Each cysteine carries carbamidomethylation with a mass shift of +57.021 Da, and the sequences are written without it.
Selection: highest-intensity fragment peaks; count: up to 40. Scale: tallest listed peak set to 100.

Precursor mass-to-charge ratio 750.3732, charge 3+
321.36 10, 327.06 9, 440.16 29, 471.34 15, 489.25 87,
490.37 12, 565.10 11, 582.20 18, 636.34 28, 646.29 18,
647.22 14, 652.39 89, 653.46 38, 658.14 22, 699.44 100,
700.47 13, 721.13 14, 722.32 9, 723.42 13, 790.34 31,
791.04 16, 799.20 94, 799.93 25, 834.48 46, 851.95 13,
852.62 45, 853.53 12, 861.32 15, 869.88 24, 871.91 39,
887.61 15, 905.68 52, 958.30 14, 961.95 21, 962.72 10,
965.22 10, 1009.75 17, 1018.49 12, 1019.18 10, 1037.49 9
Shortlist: {"NVLIAAASGNDGENALSYPASSK": 0.99}
Molecular formula: C95H153N27O36
Error: +0.3 ppm
Source protein: Cell wall-associated protease (wprA, P54423)
Neutral mass: 2248.098 Da
Order not fixed by the main ion series: N1-V2, S8-E13, N14-A15, L16-S17, P19-A20, S21-K23
Annotated peaks:
b15^2	699.44
y16^2	799.20
y6	652.39
y5	489.25
y19^2	905.68
y17^2	834.48
y8	852.62
b18-H2O^2	871.91
b4	440.16
b7-NH3	636.34
y18^2	869.88
y20^2	961.95
b6	582.20
y5-H2O	471.34
b8-NH3	723.42
y21^2	1018.49
y8 13C	853.53
y5 13C	490.37
y3	321.36
b20^2	965.22
y10	1037.49

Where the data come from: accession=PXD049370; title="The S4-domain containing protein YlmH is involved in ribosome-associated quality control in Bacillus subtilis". In terms of species, the sample is from Bacillus subtilis subsp. subtilis str. 168. The sample: strain: 168; material: cells; medium: LB; extract: anti-FLAG affinity pull-down, in-gel tryptic digest. The protease here was trypsin. Instrument for these spectra: Q Exactive Plus. Fragment m/z values are accurate only to about 0.5.